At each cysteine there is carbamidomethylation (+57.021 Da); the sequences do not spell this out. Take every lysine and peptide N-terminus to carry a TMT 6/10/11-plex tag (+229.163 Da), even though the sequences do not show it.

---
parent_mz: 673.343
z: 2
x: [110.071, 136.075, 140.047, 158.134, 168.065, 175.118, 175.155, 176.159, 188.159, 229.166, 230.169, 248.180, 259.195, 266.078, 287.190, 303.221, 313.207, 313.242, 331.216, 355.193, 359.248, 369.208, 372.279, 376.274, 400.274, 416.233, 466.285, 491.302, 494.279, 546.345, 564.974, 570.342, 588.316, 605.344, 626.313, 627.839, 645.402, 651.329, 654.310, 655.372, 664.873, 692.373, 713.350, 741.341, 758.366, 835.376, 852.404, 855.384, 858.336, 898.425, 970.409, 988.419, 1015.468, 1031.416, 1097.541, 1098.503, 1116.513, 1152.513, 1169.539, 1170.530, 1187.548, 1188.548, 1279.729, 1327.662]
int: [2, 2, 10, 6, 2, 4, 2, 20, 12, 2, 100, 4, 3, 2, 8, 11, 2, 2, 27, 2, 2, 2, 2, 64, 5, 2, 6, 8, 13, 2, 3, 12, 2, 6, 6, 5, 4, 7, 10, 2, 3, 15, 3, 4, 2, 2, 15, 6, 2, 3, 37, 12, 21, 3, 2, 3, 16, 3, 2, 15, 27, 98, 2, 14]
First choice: TYCSNDK, near certain, 99%
Chemical formula: C51[13C]8H94N12[15N]2O19S | Cleavages seen: 6 of 6
Ion assignments: imm Y 136.075, cleaved tag 230.169, a1 303.221, b1 331.216, y1-NH3 359.248, y1 376.274, a2 466.285, y2 491.302, b2 494.279, y3-NH3 588.316, y3 605.344, a3 626.313, b3 654.310, y4 692.373, a4 713.350, b4 741.341, y5-NH3 835.376, y5 852.404, b5 855.384, b6 970.409, y6 1015.468

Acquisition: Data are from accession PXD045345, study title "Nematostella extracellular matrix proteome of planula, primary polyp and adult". Sampled organism(s): Nematostella vectensis. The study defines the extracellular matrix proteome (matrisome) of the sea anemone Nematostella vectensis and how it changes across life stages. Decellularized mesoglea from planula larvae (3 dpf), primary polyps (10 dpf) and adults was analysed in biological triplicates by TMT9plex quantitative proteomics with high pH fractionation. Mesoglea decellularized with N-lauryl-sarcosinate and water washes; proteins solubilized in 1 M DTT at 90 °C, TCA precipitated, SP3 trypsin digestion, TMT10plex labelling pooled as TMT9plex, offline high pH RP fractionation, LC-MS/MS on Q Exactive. Experimental condition: material: decellularized mesoglea (extracellular matrix). Proteins were subjected to digestion with trypsin. Instrument | Q Exactive.